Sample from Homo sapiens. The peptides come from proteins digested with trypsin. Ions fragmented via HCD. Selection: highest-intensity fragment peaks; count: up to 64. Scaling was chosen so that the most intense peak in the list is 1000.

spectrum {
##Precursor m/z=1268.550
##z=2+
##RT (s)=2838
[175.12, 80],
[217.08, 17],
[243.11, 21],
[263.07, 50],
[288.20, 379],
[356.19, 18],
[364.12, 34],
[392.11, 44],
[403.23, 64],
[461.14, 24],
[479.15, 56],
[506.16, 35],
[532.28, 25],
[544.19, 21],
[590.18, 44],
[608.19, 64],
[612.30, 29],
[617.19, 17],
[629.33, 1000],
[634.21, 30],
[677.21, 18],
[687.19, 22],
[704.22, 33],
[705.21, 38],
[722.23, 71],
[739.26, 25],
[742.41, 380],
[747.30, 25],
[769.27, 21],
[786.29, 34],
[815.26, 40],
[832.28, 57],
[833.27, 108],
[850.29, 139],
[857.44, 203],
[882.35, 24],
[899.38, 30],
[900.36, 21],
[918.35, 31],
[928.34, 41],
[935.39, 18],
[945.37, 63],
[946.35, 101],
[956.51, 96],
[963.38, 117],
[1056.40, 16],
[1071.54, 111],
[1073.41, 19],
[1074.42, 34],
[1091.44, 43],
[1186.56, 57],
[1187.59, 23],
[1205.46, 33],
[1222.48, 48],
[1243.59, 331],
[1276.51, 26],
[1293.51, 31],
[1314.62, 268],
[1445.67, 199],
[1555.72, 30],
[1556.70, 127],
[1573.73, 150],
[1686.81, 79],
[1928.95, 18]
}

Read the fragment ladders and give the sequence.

At charge 2+, a precursor m/z of 1268.550 gives a neutral mass of 2535.085 Da.

For the y series, read from the C-terminus and start from water plus a proton (19.018):
y1 175.12: +156.10 = R
y2 288.20: +113.08 = L/I
y3 403.23: +115.03 = D
y4 532.28: +129.05 = E
y5 629.33: +97.05 = P
y6 742.41: +113.08 = L/I
y7 857.44: +115.03 = D
y8 956.51: +99.07 = V
y9 1071.54: +115.03 = D
y10 1186.56: +115.02 = D
y11 1243.59: +57.03 = G
y12 1314.62: +71.03 = A
y13 1445.67: +131.05 = M
y14 1573.73: +128.06 = Q
y15 1686.81: +113.08 = L/I
Beyond the last y ion, up to the whole peptide (MH+): 849.28 = a gap, left open

Start at 1.007 (a proton) and follow the b series from the N-terminus:
b2 217.08: +216.07 = possibly D + T, or E + S (order not shown)
b3 364.12: +147.04 = M(+15.99)
b4 479.15: +115.03 = D
b5 608.19: +129.04 = E
b6 722.23: +114.04 = N
b7 850.29: +128.06 = Q
b8 963.38: +113.09 = L/I
b9 1091.44: +128.06 = Q
b10 1222.48: +131.04 = M
b11 1293.51: +71.03 = A

Sequence with mass gaps: [216.07]M[Oxidation]DENQLQMAGDDVDLPEDLR. L = Leu or Ile.

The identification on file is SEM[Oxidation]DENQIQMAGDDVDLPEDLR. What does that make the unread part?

216.07: SE, 216.075 by calculation
Its calculated mass is 2535.074 Da, and the precursor gives 2535.085.

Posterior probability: 0.99
Fragment ions:
- 175.12: y1
- 217.08: b2
- 243.11: internal-NQ
- 263.07: internal-M[Oxidation]D
- 288.20: y2
- 356.19: internal-NQI
- 364.12: b3
- 392.11: internal-EM[Oxidation]D
- 403.23: y3
- 461.14: b4-H2O
- 479.15: b4
- 506.16: internal-M[Oxidation]DEN
- 532.28: y4
- 544.19: b5-CH4SO
- 590.18: b5-H2O
- 608.19: b5
- 612.30: y5-NH3
- 629.33: y5
- 704.22: b6-H2O
- 705.21: b6-NH3
- 722.23: b6
- 742.41: y6
- 786.29: b7-CH4SO
- 832.28: b7-H2O
- 833.27: b7-NH3
- 850.29: b7
- 857.44: y7
- 899.38: b8-CH4SO
- 935.39: a8
- 945.37: b8-H2O
- 946.35: b8-NH3
- 956.51: y8
- 963.38: b8
- 1071.54: y9
- 1074.42: b9-NH3
- 1091.44: b9
- 1186.56: y10
- 1205.46: b10-NH3
- 1222.48: b10
- 1243.59: y11
- 1293.51: b11
- 1314.62: y12
- 1445.67: y13
- 1555.72: y14-H2O
- 1556.70: y14-NH3
- 1573.73: y14
- 1686.81: y15